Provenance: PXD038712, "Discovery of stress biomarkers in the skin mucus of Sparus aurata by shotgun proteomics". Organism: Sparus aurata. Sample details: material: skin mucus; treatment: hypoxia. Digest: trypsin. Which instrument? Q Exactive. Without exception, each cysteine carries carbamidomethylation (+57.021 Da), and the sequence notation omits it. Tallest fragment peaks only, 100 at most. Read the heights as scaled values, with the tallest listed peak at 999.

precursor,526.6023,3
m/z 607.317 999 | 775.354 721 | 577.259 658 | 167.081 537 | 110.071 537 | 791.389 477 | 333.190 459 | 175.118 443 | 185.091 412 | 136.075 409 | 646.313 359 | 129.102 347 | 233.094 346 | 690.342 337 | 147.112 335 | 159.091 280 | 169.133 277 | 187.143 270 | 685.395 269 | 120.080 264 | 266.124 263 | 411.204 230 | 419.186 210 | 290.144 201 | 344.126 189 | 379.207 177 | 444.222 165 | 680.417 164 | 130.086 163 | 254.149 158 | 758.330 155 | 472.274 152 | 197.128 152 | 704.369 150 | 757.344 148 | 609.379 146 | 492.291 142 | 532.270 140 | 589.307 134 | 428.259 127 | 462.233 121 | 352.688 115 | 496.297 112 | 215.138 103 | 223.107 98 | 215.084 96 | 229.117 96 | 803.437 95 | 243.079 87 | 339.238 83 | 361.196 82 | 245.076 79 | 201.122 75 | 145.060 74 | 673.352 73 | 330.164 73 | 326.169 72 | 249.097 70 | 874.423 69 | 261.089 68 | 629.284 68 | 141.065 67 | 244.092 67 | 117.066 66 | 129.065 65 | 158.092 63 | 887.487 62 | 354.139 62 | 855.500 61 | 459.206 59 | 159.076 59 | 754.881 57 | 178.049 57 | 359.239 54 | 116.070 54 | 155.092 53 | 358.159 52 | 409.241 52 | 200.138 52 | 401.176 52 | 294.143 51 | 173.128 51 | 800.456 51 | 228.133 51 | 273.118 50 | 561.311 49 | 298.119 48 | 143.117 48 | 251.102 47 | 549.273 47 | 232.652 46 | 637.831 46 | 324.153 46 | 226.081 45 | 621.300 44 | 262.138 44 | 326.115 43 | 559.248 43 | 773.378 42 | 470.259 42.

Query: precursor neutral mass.
Take the m/z, subtract 1.00728, multiply what remains by 3, and you get 1576.785 Da.

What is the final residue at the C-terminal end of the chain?
Arginine, i.e. R.

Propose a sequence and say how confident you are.
HQLIDPVENLEDR
Reliability: confident

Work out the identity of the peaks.
175.118 -> y1, 290.144 -> y2, 419.186 -> y3, 532.270 -> y4, 646.313 -> y5, 775.354 -> y6, 874.423 -> y7, 266.124 -> b2, 379.207 -> b3, 492.291 -> b4, 607.317 -> b5, 704.369 -> b6, 352.688 -> b6++, 803.437 -> b7, 158.092 -> y1-NH3, 273.118 -> y2-NH3, 401.176 -> y3-H2O, 629.284 -> y5-NH3, 757.344 -> y6-H2O, 758.330 -> y6-NH3, 249.097 -> b2-NH3, 361.196 -> b3-H2O, 589.307 -> b5-H2O, 326.169 -> internal IDP, 358.159 -> internal LED, 470.259 -> internal QLID, 110.071 -> Imm-H